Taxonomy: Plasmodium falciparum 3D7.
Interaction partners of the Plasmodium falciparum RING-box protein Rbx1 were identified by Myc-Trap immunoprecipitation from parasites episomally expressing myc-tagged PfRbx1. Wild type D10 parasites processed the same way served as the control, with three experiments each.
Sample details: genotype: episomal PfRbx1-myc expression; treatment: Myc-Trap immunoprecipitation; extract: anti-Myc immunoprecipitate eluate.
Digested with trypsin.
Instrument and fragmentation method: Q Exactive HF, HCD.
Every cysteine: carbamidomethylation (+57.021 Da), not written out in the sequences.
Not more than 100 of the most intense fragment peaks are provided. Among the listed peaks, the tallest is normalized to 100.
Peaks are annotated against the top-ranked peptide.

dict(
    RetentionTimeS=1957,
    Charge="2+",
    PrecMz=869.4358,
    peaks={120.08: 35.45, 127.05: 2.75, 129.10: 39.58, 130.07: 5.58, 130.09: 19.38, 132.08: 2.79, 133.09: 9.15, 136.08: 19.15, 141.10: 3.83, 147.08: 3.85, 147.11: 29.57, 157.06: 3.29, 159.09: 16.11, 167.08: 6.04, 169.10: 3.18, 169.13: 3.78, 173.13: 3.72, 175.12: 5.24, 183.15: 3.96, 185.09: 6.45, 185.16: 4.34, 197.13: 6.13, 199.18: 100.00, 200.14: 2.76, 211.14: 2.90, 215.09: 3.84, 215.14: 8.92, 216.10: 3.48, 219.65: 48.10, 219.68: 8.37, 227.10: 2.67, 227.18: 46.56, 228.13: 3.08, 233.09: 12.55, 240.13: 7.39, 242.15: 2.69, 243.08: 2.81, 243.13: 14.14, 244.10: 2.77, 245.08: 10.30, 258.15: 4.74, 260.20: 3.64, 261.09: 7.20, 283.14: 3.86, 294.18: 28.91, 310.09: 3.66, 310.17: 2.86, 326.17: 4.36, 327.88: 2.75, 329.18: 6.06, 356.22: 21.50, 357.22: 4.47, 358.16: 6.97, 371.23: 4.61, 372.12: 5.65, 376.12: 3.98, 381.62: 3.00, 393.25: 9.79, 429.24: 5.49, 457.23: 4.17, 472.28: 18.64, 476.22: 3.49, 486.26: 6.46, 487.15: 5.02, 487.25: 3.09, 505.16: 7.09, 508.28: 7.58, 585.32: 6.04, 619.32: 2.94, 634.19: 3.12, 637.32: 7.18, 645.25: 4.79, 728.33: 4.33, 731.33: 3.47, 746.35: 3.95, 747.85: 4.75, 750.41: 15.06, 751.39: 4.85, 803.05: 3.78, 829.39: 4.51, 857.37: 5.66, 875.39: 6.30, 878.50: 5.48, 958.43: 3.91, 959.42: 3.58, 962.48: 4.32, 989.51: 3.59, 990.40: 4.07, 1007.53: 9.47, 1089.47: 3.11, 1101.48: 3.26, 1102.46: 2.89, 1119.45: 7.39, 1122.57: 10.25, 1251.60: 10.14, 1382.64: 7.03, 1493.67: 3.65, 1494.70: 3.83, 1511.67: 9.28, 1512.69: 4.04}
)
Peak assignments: 147.11 y1 | 294.18 y2 | 393.25 y3 | 508.28 y4 | 637.32 y5 | 750.41 y6 | 878.50 y7 | 1007.53 y8 | 1122.57 y9 | 1251.60 y10 | 1382.64 y11 | 1511.67 y12 | 227.18 b2 | 356.22 b3 | 487.25 b4 | 731.33 b6 | 129.10 y1-H2O | 130.09 y1-NH3 | 619.32 y5-H2O | 1493.67 y12-H2O | 747.85 y12-NH3²⁺ | 199.18 a2 | 215.14 internal IE-CO | 233.09 internal EM-CO | 240.13 internal EK-H2O | 243.08 internal EM-H2O | 243.13 internal IE | 245.08 internal ED | 258.15 internal EK | 261.09 internal EM | 358.16 internal LED | 371.23 internal EKL | 376.12 internal MED | 457.23 internal LEDV | 486.26 internal DEKL | 505.16 internal EMED | 120.08 imm(F)
Leading candidate: LIEMEDEKLEDVFK - very high, 99%
Matched intensity: 60%
Cleavages seen: 12 of 13
Organism: Plasmodium falciparum
Precursor neutral mass: 1736.857 Da
Order taken from the database: none